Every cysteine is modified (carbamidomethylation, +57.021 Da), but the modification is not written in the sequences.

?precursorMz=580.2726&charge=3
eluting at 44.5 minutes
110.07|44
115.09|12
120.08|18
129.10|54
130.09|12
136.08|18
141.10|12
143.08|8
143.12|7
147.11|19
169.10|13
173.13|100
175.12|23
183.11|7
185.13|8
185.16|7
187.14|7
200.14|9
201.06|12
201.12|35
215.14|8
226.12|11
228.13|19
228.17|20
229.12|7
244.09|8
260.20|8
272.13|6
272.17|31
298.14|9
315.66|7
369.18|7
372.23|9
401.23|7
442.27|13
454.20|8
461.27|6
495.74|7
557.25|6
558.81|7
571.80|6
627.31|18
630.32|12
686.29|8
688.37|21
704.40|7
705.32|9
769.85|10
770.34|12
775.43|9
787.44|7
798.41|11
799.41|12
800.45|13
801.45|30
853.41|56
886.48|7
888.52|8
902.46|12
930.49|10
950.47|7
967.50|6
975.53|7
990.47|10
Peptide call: SLEYNAAHPEPEEPR
Certainty: 99%
Runners-up: none found
Mods: none
Chemical formula: C75H111N21O27
Calculated mass: 1737.7958 Da
Mass error: +0.1 ppm
Explained intensity: 38%
Bonds covered: 6 of 14
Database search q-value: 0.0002
From protein: Uncharacterized protein (GEV33_007892, A0A8J6LCP1)
Location: 119-133
Residues whose order the peaks leave open: S1-L2, E3-A7, P9-E10, P11-E13
Matched peaks: 173.13 (a2) | 853.41 (y7) | 110.07 (immonium H) | 201.12 (b2) | 272.17 (y2) | 175.12 (y1) | 136.08 (immonium Y) | 627.31 (y5) | 990.47 (y8) | 769.85 (y13^2) | 495.74 (y8^2) | 183.11 (b2-H2O)

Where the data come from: The origin of the sample is Tenebrio molitor. Conditions of this sample: material: ovary; time: 1 days post-eclosion. The proteins underwent trypsin digestion. Instrument: Q Exactive HF (fragmentation by HCD).